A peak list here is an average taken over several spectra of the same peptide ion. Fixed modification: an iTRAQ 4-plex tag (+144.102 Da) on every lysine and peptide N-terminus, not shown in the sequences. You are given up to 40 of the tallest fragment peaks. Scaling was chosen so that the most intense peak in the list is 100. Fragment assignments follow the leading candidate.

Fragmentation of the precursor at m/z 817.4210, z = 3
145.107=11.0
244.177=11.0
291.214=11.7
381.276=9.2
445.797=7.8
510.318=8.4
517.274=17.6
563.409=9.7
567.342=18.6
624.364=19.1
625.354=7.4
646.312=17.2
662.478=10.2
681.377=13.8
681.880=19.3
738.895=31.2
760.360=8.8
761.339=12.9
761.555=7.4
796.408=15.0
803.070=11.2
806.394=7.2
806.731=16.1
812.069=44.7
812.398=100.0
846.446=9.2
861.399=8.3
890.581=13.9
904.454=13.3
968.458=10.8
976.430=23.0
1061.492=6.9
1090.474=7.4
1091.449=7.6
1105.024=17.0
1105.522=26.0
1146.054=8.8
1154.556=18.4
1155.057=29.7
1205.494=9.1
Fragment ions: y1 +K at 291.214; y2 +K at 563.409; y3 +V at 662.478; y4 +V at 761.555; y4++ at 381.276; y5 +E at 890.581; y5++ at 445.797; y6++ +E at 510.318; y7++ +N at 567.342; y8++ +N at 624.364; y9++ +N at 681.377; b1 +V at 244.177; b4 +SGE at 517.274; b5 +E at 646.312; b6 +N at 760.360; b7 +T at 861.399; tag ion at 145.107; y9++ 13C at 681.880
Proposed sequence: VSGEENTNNNNNEEVVKK - 99%
Mods: only the fixed ones
Elemental formula: C92[13C]9H168N29[15N]3O38
Monoisotopic mass: 2449.2410 Da

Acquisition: This one is from Plasmodium falciparum. Fragment ions were generated by HCD.